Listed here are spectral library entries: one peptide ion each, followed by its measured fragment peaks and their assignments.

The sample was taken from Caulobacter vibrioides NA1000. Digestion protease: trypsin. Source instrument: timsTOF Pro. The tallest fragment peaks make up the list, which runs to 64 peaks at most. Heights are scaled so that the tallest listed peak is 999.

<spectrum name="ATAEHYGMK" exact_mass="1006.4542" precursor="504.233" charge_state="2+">
<mzs>226.119 244.127 320.138 338.143 340.137 359.163 370.141 373.665 374.140 382.121 382.954 403.218 433.802 439.190 447.215 450.708 452.623 459.713 464.698 468.732 470.215 470.932 473.709 474.210 482.236 487.186 489.185 495.233 498.235 501.203 501.238 510.229 513.203 515.188 539.219 541.227 559.217 599.303 602.270 613.269 617.282 619.234 635.292 645.300 659.278 662.282 673.291 689.265 730.312 762.323 764.338 790.316 817.365 833.372 834.358 835.346 835.372 835.376 879.365 881.394 918.377 936.425 936.431 1007.460</mzs>
<intensities>58 42 40 39 53 45 44 68 40 62 52 49 52 153 52 52 48 49 54 48 117 45 90 108 115 51 71 49 514 39 69 108 58 43 41 78 56 40 49 40 67 56 414 56 87 62 87 54 126 56 491 78 72 75 62 71 999 410 74 44 40 731 318 737</intensities>
<assignment>"b3-H2O" "b3" "" "internal AEH" "" "" "" "y6-H2O++" "" "" "" "" "" "internal TAEH" "" "" "" "y8-H2O++" "" "" "" "" "" "" "a5" "" "internal HYGM" "prec-H2O++" "y4" "" "" "b5" "" "" "" "" "" "" "" "" "" "" "y5" "a6" "" "" "b6" "" "b7" "" "y6" "" "y7-H2O" "" "" "" "" "y7" "" "" "" "y8" "" "prec"</assignment>
</spectrum>
Est. probability: 99%

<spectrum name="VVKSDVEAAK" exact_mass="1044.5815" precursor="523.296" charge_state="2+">
<mzs>351.171 357.176 371.791 390.186 414.265 415.197 419.146 419.230 444.791 459.827 471.829 473.765 476.726 480.262 504.839 517.304 525.297 529.293 559.273 565.296 569.316 600.362 630.323 632.319 699.337 701.353 719.350 729.410 800.457 847.451</mzs>
<intensities>59 61 101 114 23 155 48 68 59 111 64 249 54 97 81 68 79 71 92 73 79 41 68 155 89 21 206 30 51 999</intensities>
<assignment>"y7-H2O++" "" "" "" "b4" "" "" "" "" "" "" "y9++" "" "" "" "y5" "" "b5" "" "" "" "" "" "y6" "" "y7-H2O" "y7" "" "" "y8"</assignment>
</spectrum>
Est. probability: 99%